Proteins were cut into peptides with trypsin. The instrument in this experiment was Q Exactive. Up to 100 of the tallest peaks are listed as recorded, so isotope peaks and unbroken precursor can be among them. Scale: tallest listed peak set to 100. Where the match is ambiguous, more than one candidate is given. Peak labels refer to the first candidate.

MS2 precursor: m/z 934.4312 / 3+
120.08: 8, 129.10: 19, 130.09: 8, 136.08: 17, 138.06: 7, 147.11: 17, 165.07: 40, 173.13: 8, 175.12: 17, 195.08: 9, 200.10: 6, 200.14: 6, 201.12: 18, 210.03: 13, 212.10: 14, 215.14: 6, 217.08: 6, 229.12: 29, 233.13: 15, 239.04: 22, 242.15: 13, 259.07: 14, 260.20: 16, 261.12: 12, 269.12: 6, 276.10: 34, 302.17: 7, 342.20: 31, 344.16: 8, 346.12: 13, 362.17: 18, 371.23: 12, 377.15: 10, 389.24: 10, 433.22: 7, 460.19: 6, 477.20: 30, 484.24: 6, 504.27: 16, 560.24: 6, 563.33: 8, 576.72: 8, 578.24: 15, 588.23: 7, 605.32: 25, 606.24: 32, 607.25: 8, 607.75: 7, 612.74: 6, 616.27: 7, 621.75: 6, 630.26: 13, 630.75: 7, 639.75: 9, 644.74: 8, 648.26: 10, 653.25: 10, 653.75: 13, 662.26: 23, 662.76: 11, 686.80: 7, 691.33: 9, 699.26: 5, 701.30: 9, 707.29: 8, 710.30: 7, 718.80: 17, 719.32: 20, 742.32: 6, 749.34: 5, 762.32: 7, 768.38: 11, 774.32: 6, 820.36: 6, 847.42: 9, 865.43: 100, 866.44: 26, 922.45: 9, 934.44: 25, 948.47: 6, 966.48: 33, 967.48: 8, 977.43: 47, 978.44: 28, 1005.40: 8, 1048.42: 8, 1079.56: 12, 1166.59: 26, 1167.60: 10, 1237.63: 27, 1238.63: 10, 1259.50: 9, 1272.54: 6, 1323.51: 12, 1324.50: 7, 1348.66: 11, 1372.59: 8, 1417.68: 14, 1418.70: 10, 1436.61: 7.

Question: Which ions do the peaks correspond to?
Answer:
865.43 y7
276.10 b2
966.48 y8
606.24 int PYTDE
477.20 int PYTD
1237.63 y11
1166.59 y10
866.44 y7 isotope
605.32 y5
662.26 b11++
129.10 y1-H2O
362.17 int TPY
201.12 int SL
136.08 immonium Y
147.11 y1
718.80 b12++
504.27 y4
260.20 y2
233.13 int PY-CO
212.10 b2-CH4SO
259.07 b2-NH3
653.75 b11-NH3++
242.15 int LQ
346.12 int TDE
261.12 int PY
1079.56 y9
371.23 y3-H2O
1323.51 b11
1348.66 y12-NH3
662.76 b11++ isotope
768.38 y6
1167.60 y10 isotope
653.25 b11-H2O++
389.24 y3
1238.63 y11 isotope
377.15 b3
847.42 y7-H2O
173.13 int SL-CO
344.16 int TPY-H2O
967.48 y8 isotope
130.09 y1-NH3
576.72 b9++
1005.40 b8
1372.59 b12-CH4SO
120.08 immonium F
762.32 b6
1436.61 b12
433.22 y7++
710.30 b12-NH3++
302.17 int SLT
217.08 int TD
948.47 y8-H2O
200.10 int QA
215.14 int LT
460.19 b4-H2O
774.32 b13-NH3++

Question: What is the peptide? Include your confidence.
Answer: M(+15.99)QTTFHENM(+15.99)GNLQASLTPYTDELK
Assignment confidence: firm, 99%

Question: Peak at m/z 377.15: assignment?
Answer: mz=377.15; ion=b3; description=the first 3 residues (MQT), charge 1+